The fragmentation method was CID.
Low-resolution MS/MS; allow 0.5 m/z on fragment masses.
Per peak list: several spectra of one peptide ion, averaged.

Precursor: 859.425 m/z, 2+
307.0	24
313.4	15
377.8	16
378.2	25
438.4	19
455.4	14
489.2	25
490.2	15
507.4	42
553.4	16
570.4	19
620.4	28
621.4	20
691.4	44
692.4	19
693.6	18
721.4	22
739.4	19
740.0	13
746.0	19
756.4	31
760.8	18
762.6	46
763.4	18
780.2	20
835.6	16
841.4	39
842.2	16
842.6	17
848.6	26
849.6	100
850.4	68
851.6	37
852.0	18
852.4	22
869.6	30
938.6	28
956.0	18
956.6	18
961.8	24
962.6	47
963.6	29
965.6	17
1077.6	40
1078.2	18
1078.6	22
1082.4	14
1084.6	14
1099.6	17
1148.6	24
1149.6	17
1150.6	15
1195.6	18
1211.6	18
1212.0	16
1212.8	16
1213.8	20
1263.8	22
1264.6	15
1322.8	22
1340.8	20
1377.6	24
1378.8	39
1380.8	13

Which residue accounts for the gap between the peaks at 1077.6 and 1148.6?
With a residue mass of 71.0, alanine (A) matches the gap of 71.0.

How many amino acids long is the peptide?
Residues: 17.

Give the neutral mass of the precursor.
Applying (m/z − 1.00728) × 2 yields 1716.835 Da.

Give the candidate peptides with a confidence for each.
AGVLNDADISAALEAC[Carbamidomethyl]K (confident, 99%)

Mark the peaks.
307.0: y_2, 313.4: a_4, 378.2: y_3, 438.4: b_5-17, 455.4: b_5, 489.2: y_4-18, 507.4: y_4, 553.4: b_6-17, 570.4: b_6, 620.4: y_5, 691.4: y_6, 692.4: y_6 13C, 739.4: b_8-17, 746.0: y_14(2+), 756.4: b_8, 762.6: y_7, 763.4: y_7 13C, 849.6: y_8, 869.6: b_9, 938.6: b_10-18, 956.6: b_10, 962.6: y_9, 963.6: y_9 13C, 1077.6: y_10, 1148.6: y_11, 1149.6: y_11 13C, 1211.6: b_13, 1263.8: y_12, 1322.8: b_14-18, 1340.8: b_14, 1377.6: y_13

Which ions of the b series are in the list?
b5, b6, b8, b9, b10, b13 and b14.